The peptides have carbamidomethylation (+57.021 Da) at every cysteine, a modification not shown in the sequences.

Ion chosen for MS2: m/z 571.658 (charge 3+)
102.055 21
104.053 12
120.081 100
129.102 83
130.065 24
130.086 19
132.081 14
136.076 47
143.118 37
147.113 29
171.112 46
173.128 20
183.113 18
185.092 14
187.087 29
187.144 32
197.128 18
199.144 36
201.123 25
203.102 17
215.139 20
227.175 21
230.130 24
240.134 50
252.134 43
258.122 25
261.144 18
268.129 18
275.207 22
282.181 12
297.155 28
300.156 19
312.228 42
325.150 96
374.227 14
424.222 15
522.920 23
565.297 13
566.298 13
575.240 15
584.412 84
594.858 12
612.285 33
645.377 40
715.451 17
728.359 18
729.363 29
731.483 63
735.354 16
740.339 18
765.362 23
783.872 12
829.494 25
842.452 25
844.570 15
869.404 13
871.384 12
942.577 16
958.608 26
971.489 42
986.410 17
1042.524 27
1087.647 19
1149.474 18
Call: GN(-17.03)IGVTTENIFPVIKK - 0.70
Precursor neutral mass: 1711.952 Da
Interpreted peaks:
mz,ion
120.081,immonium F
325.150,b4
584.412,y5
129.102,y1-H2O
731.483,y6
240.134,a3
645.377,y11^2
147.113,y1
297.155,a4
958.608,y8
275.207,y2
102.055,immonium E
130.086,y1-NH3
1087.647,y9
268.129,b3
844.570,y7
424.222,b5
869.404,b9
594.858,y10^2

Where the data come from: Protease used: trypsin. Fragment spectra were generated by HCD and measured on Orbitrap Exploris 480.